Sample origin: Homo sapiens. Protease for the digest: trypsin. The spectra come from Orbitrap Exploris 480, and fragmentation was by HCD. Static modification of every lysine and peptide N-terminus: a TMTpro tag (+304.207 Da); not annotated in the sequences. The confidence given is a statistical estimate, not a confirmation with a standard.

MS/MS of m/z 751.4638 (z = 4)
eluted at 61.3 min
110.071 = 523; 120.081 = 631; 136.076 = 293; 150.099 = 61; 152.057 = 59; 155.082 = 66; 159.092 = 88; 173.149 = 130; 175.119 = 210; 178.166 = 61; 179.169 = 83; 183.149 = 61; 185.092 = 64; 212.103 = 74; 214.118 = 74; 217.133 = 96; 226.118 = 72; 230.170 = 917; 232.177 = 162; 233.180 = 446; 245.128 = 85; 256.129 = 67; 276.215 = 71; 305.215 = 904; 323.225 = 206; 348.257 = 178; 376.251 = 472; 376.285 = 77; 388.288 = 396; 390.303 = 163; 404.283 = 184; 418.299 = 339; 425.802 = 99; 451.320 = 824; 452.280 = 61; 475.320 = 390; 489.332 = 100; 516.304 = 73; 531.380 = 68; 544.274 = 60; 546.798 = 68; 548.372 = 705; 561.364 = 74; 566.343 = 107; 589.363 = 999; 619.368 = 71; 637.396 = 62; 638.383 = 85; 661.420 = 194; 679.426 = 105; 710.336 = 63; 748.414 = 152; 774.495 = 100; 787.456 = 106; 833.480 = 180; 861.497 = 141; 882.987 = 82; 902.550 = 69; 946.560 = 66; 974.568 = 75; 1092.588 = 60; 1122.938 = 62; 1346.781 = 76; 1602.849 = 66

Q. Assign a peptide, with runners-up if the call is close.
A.
* AVNPFLADVDKLKLDK 0.99

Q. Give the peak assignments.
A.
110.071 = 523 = ?; 120.081 = 631 = immonium F; 136.076 = 293 = ?; 150.099 = 61 = ?; 152.057 = 59 = ?; 155.082 = 66 = ?; 159.092 = 88 = ?; 173.149 = 130 = ?; 175.119 = 210 = ?; 178.166 = 61 = ?; 179.169 = 83 = ?; 183.149 = 61 = ?; 185.092 = 64 = ?; 212.103 = 74 = ?; 214.118 = 74 = ?; 217.133 = 96 = ?; 226.118 = 72 = ?; 230.170 = 917 = ?; 232.177 = 162 = ?; 233.180 = 446 = ?; 245.128 = 85 = ?; 256.129 = 67 = ?; 276.215 = 71 = ?; 305.215 = 904 = intact tag; 323.225 = 206 = ?; 348.257 = 178 = a1; 376.251 = 472 = b1; 376.285 = 77 = ?; 388.288 = 396 = ?; 390.303 = 163 = ?; 404.283 = 184 = ?; 418.299 = 339 = ?; 425.802 = 99 = ?; 451.320 = 824 = y1; 452.280 = 61 = ?; 475.320 = 390 = b2; 489.332 = 100 = ?; 516.304 = 73 = ?; 531.380 = 68 = ?; 544.274 = 60 = int. PFLAD; 546.798 = 68 = ?; 548.372 = 705 = ?; 561.364 = 74 = a3; 566.343 = 107 = y2; 589.363 = 999 = b3; 619.368 = 71 = ?; 637.396 = 62 = ?; 638.383 = 85 = ?; 661.420 = 194 = y3-H2O; 679.426 = 105 = y3; 710.336 = 63 = ?; 748.414 = 152 = ?; 774.495 = 100 = ?; 787.456 = 106 = ?; 833.480 = 180 = b5; 861.497 = 141 = ?; 882.987 = 82 = ?; 902.550 = 69 = ?; 946.560 = 66 = b6; 974.568 = 75 = ?; 1092.588 = 60 = ?; 1122.938 = 62 = ?; 1346.781 = 76 = ?; 1602.849 = 66 = ?

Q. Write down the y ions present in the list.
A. y1, y2 and y3.

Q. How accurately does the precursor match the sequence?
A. Calc. m/z 751.4653, error -2.0 ppm.

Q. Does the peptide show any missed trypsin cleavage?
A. 2 (after K11 and K13).

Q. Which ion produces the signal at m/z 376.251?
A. mz=376.251; ion=b1; description=the first residue (A), charge 1+